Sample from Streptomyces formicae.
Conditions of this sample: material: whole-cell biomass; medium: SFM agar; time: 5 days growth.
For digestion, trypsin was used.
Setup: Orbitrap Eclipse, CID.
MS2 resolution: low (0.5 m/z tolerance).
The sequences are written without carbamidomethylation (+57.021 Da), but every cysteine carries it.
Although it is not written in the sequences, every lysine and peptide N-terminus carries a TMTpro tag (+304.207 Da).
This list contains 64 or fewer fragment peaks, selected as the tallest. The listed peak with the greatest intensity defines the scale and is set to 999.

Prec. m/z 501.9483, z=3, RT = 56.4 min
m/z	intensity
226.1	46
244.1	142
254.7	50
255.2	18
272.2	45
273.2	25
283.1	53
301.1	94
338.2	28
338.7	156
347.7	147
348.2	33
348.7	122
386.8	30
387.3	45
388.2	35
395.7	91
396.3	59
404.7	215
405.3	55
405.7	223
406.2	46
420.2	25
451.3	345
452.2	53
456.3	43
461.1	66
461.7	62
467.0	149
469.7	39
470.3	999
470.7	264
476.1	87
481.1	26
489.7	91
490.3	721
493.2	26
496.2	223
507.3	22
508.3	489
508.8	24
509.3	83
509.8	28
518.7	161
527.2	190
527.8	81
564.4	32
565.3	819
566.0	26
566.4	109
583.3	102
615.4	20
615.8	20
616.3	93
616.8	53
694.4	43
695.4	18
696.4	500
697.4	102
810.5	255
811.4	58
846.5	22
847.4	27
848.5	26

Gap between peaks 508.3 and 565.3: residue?
That is a gap of 57.0, so it matches glycine (G) (residue mass 57.0).

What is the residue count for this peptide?
Peptide length = 8 residues.

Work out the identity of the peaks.
y2++ (254.7), y4-H2O++ (338.7), y4++ (347.7), y5-H2O++ (395.7), y5++ (404.7), b4++ (405.7), b1 (420.2), y1 (451.3), b5++ (470.3), b6-H2O++ (489.7), y2-H2O (490.3), prec-H2O+++ (496.2), y2 (508.3), b7++ (527.2), y3 (565.3), b2 (583.3), y4 (694.4), y4 iso1 (695.4), b3 (696.4), b3 iso1 (697.4), b4 (810.5), b4 iso1 (811.4)

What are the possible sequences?
DYLNEGGK - high

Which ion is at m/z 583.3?
The signal at m/z 583.3 is annotated b2: the first 2 residues (DY), charge 1+.

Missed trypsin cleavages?
Zero.

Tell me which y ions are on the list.
y1, y2, y3, y4 and y5.

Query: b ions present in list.
b1, b2, b3, b4, b5 and b7.